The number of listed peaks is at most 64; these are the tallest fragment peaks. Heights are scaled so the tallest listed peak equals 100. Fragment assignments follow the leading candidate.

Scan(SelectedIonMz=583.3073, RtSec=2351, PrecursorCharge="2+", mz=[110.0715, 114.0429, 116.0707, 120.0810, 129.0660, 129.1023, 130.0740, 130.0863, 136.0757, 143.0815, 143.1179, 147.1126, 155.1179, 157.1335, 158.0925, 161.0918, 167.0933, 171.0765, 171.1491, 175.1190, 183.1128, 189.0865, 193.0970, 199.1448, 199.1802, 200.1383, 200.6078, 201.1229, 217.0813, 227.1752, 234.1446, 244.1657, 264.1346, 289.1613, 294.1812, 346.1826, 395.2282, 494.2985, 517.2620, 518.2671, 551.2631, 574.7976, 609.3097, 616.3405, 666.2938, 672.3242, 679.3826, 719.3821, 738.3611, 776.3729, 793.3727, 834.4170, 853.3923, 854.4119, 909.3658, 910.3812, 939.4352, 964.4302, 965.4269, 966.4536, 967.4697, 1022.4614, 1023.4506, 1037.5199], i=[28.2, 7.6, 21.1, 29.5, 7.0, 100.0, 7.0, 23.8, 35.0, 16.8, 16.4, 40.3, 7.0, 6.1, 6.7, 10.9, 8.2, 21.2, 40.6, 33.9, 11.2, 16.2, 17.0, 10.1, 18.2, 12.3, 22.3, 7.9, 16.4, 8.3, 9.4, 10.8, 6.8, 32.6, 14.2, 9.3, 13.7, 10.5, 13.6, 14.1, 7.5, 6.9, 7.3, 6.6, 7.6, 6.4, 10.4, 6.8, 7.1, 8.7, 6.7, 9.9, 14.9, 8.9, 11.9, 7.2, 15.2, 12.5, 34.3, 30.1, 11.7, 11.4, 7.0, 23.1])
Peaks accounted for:
147.1126	y1
294.1812	y2
395.2282	y3
494.2985	y4
738.3611	y6
853.3923	y7
1037.5199	y9
200.1383	b2
672.3242	b6
129.1023	y1-H2O
130.0863	y1-NH3
183.1128	b2-NH3
854.4119	b8-H2O
574.7976	parent-NH3++
120.0810	F immonium
Sequence: KALDEDVTFK
Confidence in the match: near certain, 99%
Could also be: none in contention
Elemental formula: C52H84N12O18; Error: -2.2 ppm; Bond coverage: 8 of 9; Protein match: Uncharacterized protein (GEV33_004655, A0A8J6LMG0); Position in protein: 158-167; Organism: Tenebrio molitor

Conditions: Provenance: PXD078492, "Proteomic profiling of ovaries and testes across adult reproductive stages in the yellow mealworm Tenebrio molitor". This sample is of Tenebrio molitor origin. The sample: material: ovary; time: 1 days post-eclosion. The peptides result from digestion with trypsin. Spectra were recorded on Q Exactive HF using HCD fragmentation.